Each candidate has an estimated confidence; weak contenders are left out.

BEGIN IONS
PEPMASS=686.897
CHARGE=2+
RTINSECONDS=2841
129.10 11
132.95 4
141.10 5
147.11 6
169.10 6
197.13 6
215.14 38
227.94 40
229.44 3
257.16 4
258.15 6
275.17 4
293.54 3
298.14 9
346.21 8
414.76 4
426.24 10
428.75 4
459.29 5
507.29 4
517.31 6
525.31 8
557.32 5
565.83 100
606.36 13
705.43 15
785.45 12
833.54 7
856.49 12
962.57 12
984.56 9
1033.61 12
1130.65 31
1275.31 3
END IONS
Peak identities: 147.11 (y(1) +K), 275.17 (y(2) +Q), 346.21 (y(3) +A), 459.29 (y(4) +L), 606.36 (y(5) +F), 705.43 (y(6) +V), 962.57 (y(8) +EK), 1033.61 (y(9) +A), 517.31 (y(9) 2+), 1130.65 (y(10) +P), 565.83 (y(10) 2+), 129.10 (y(1)-H2O), 258.15 (y(2)-NH3), 557.32 (y(10)-NH3 2+), 215.14 (a(2)), 141.10 (internal-PA-CO), 169.10 (internal-PA), 298.14 (internal-PAE), 426.24 (internal-PAEK)
Best candidate: EIPAEKVFLAQK (prob. 0.99)
Bond coverage: 9 of 11

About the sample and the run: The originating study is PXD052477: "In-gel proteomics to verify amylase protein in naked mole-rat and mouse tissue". Species listed for the study: Mus musculus and Heterocephalus glaber. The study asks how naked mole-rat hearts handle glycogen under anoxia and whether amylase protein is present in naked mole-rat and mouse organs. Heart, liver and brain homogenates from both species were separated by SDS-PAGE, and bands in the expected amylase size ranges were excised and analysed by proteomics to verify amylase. Sample details: extract: in-gel tryptic digest. The protease used was trypsin. These are HCD spectra acquired on Orbitrap Exploris 480.